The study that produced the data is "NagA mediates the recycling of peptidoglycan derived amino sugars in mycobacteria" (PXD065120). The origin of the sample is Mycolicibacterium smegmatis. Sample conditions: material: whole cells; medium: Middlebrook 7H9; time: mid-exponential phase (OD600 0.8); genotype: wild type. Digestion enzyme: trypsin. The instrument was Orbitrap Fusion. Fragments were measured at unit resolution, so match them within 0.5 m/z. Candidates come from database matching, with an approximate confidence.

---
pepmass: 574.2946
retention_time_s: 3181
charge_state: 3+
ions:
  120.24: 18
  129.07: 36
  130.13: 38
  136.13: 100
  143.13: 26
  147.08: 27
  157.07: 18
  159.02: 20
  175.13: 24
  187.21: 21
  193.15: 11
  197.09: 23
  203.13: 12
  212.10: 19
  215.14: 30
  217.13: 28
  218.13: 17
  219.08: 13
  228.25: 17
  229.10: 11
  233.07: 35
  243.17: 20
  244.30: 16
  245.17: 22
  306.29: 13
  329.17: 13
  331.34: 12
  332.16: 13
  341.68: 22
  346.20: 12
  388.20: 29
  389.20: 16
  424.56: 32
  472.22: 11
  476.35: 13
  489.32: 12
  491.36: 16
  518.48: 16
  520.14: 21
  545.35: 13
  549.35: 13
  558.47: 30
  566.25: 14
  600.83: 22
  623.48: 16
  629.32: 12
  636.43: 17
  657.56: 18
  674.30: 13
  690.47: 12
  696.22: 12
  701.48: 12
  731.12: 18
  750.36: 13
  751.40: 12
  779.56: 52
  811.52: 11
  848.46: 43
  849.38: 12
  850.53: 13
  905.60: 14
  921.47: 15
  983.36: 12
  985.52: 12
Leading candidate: YPFLQSHPQYELAK (prob. 99%)
Modified residues: none
Theoretical neutral mass: 1719.8621 Da
Precursor error: -0.0 ppm
Matched intensity: 41%
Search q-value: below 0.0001
Source protein: O-succinylhomoserine sulfhydrylase (metZ, I7FEA6)
Protein positions: 299-312
Taxon: Mycolicibacterium smegmatis
Observed mass: 1719.862 Da
Peak assignments:
120.24,imm F
129.07,y1-H2O
130.13,y1-NH3
136.13,imm Y
147.08,y1
233.07,a2
243.17,b2-H2O
331.34,y3
424.56,y7 2+
600.83,y10 2+
623.48,y5
657.56,y11 2+
696.22,b11 2+
731.12,y12 2+
779.56,y13 2+
848.46,y7
849.38,y7 isotope
985.52,y8